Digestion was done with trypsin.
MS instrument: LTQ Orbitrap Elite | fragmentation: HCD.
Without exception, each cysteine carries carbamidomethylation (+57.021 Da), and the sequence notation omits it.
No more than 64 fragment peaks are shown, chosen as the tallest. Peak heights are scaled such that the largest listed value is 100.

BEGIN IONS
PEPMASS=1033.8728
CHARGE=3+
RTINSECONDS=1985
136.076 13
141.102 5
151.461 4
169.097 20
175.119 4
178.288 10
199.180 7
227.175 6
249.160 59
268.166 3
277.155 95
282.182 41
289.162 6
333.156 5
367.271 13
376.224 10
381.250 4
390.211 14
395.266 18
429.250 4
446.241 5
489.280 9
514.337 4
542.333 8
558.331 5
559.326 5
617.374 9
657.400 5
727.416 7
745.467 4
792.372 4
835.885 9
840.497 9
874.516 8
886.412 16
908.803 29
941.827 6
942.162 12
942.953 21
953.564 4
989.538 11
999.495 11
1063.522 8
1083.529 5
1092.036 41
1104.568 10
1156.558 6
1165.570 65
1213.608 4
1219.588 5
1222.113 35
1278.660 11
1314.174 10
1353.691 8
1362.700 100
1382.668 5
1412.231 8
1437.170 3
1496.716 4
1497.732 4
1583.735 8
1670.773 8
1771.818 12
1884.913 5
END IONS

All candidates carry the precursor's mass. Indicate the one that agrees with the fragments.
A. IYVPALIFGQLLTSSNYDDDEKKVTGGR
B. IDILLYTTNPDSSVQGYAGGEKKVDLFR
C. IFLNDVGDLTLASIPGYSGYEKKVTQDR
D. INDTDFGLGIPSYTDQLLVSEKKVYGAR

A, i.e. IYVPALIFGQLLTSSNYDDDEKKVTGGR.

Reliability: very high, 99%
Labelled peaks:
mz,ion
136.076,immonium Y
141.102,int PA-CO
169.097,int PA
175.119,y1+
199.180,int LI-CO
227.175,int LI
249.160,a2+
268.166,int VPA
277.155,b2+
282.182,int PAL
289.162,y3+
333.156,int FGQ
376.224,b3+
381.250,int VPAL
390.211,y4+
395.266,int PALI
429.250,y8-NH3++
446.241,int IFGQ
489.280,y5+
542.333,int PALIF
617.374,y6+
657.400,b6+
745.467,y7+
792.372,y14++
835.885,y15++
874.516,y8+
886.412,y16++
908.803,y25+++
941.827,y26+++
942.162,y26+++ isotope
942.953,y17++
989.538,y9+
999.495,y18++
1063.522,y19++
1083.529,y20-NH3++
1092.036,y20++
1104.568,y10+
1156.558,y21-H2O++
1165.570,y21++
1213.608,y22-NH3++
1219.588,y11+
1222.113,y22++
1278.660,y23++
1314.174,y24++
1353.691,y25-H2O++
1362.700,y25++
1382.668,y12+
1412.231,y26++
1496.716,y13+
1497.732,y13+ isotope
1583.735,y14+
1670.773,y15+
1771.818,y16+
1884.913,y17+